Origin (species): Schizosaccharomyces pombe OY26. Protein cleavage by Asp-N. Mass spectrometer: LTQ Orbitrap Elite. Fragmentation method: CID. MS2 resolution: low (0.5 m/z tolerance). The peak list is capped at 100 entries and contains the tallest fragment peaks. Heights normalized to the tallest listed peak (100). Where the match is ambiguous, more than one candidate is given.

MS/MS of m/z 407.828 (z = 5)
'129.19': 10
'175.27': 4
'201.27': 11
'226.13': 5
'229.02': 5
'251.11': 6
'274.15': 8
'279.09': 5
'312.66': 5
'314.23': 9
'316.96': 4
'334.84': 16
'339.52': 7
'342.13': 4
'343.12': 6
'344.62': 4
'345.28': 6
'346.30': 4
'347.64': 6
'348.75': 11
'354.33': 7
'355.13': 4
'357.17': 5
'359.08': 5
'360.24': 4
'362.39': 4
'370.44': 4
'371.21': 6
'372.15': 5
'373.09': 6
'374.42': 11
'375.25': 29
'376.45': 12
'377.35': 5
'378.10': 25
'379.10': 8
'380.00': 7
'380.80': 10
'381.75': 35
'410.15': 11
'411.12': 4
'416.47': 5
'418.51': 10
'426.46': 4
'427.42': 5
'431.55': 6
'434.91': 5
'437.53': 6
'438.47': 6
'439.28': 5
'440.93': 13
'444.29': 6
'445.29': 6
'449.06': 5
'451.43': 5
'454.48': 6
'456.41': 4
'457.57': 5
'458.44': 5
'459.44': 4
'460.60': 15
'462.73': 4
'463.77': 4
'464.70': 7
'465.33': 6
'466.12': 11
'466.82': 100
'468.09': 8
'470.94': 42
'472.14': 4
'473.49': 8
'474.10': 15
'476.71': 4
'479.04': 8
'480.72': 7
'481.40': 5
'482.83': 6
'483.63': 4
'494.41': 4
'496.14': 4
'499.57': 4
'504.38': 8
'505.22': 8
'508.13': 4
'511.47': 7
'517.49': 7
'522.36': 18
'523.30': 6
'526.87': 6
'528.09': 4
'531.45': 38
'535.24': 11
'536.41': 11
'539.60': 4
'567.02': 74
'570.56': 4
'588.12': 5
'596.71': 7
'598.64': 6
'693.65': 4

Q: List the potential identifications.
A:
- DKKNMVKNLEQGKFTVR (very high, 99%)

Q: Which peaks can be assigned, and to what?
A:
274.15: y_2+
375.25: y_3+
418.51: y_7++
440.93: y_11+++
470.94: b_8-H2O++
522.36: y_4+
523.30: y_4+ 13C
536.41: b_9++

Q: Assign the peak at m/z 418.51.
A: The peak at m/z 418.51 comes from y_7++, that is, the last 7 residues (QGKFTVR), charge 2+.

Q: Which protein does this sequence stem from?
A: Signal recognition particle subunit SRP54 (srp54, P21565), residues 313 to 329.

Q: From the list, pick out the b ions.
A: b9.

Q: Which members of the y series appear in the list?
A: y2, y3, y4, y7 and y11.